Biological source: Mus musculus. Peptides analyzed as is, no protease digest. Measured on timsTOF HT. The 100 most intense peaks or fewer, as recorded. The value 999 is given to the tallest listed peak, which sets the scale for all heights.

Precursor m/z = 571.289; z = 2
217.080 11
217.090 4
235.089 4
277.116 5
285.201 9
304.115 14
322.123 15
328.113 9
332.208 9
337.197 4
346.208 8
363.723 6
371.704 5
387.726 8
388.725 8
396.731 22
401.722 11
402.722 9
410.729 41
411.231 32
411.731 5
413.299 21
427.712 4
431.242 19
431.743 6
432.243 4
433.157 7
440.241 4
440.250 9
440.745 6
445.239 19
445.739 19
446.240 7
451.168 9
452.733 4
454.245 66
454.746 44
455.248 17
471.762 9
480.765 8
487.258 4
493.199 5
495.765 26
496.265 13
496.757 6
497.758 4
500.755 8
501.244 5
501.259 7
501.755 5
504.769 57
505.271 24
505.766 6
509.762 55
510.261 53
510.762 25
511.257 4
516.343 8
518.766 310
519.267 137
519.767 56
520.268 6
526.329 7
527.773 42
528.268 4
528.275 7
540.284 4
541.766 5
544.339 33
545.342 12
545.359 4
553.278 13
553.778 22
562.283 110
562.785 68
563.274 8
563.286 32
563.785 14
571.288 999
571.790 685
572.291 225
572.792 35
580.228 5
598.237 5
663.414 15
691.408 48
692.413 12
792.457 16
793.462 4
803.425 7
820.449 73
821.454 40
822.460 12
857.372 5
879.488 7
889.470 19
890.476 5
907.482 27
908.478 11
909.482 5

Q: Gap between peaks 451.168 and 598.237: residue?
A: A difference of 147.069 is observed; it matches phenylalanine (F), residue mass 147.068.

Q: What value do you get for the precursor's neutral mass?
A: The m/z less the proton mass (1.00728), all multiplied by 2, is 1140.563 Da.

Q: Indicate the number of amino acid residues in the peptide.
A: Number of residues: 9.

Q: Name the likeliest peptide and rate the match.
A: RKKMFESES
Conf.: 99%

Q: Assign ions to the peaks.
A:
y2-H2O: 217.080
FE internal: 277.116
b2: 285.201
y3-H2O: 304.115
y3: 322.123
b5 2+: 346.208
b6-H2O 2+: 401.722
b6 2+: 410.729
b6 2+ iso1: 411.231
b6 2+ iso2: 411.731
b3: 413.299
y4-H2O: 433.157
b7-H2O 2+: 445.239
b7-H2O 2+ iso1: 445.739
b7-H2O 2+ iso2: 446.240
y4: 451.168
b7 2+: 454.245
b7 2+ iso1: 454.746
b7 2+ iso2: 455.248
b8-H2O 2+: 509.762
b8-H2O 2+ iso1: 510.261
b8-H2O 2+ iso2: 510.762
a4: 516.343
b8 2+: 518.766
b8 2+ iso1: 519.267
b8 2+ iso2: 519.767
b8 2+ iso3: 520.268
b4-H2O: 526.329
b4: 544.339
b4 iso1: 545.342
precursor-H2O 2+: 562.283
precursor-H2O 2+ iso1: 562.785
precursor-H2O 2+ iso2: 563.286
precursor-H2O 2+ iso3: 563.785
precursor 2+: 571.288
precursor 2+ iso1: 571.790
precursor 2+ iso2: 572.291
precursor 2+ iso3: 572.792
y5-H2O: 580.228
y5: 598.237
a5: 663.414
b5: 691.408
b5 iso1: 692.413
a6: 792.457
a6 iso1: 793.462
b6-NH3: 803.425
b6: 820.449
b6 iso1: 821.454
b6 iso2: 822.460
y7: 857.372
a7: 879.488
b7-H2O: 889.470
b7-H2O iso1: 890.476
b7: 907.482
b7 iso1: 908.478
b7 iso2: 909.482

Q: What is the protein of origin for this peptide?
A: Troponin I, fast skeletal muscle (Tnni2, P13412), residues 174 to 182.